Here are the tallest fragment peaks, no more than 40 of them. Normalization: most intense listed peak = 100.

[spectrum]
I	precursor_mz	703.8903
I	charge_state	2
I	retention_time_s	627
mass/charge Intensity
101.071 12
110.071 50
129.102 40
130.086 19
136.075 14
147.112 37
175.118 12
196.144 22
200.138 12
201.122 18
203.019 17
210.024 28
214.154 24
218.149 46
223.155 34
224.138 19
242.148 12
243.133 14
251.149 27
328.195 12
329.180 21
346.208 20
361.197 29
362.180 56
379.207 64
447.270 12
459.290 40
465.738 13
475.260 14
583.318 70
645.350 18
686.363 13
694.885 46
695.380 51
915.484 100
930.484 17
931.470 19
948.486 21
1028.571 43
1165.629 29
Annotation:
m/z 101.071: a1+
m/z 110.071: immonium H
m/z 129.102: y1-H2O+
m/z 130.086: y1-NH3+
m/z 147.112: y1+
m/z 200.138: y2-H2O+
m/z 201.122: y2-NH3+
m/z 214.154: a2+
m/z 218.149: y2+
m/z 223.155: int. IH-CO
m/z 224.138: b2-H2O+
m/z 242.148: b2+
m/z 251.149: int. IH
m/z 328.195: y3-H2O+
m/z 329.180: y3-NH3+
m/z 346.208: y3+
m/z 361.197: b3-H2O+
m/z 362.180: b3-NH3+
m/z 379.207: b3+
m/z 459.290: y4+
m/z 465.738: b9-H2O++
m/z 475.260: b4-NH3+
m/z 583.318: y11++
m/z 645.350: y6+
m/z 694.885: prec-H2O++
m/z 695.380: prec-NH3++
m/z 915.484: y9+
m/z 948.486: b9+
m/z 1028.571: y10+
m/z 1165.629: y11+
Candidate: QIHIGNVADIQAK, probability 99%
Calculated mass: 1405.7678 Da
Mass error: -1.2 ppm
Cleavages seen: 8 of 12
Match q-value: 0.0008
Protein match: Glutamate dehydrogenase, mitochondrial (gluD, Q54KB7)
Precursor neutral mass: 1405.766 Da
Stretches of unproven order: Q1-I2, G5-V7, A8-D9

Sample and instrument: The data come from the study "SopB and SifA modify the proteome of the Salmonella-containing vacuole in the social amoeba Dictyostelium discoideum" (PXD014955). Species in the dataset: Dictyostelium discoideum and Salmonella enterica subsp. enterica serovar Typhimurium str. 14028S. Sample conditions: fraction: gel slice 5. Digestion was done with trypsin. The spectra come from Q Exactive, and fragmentation was by HCD.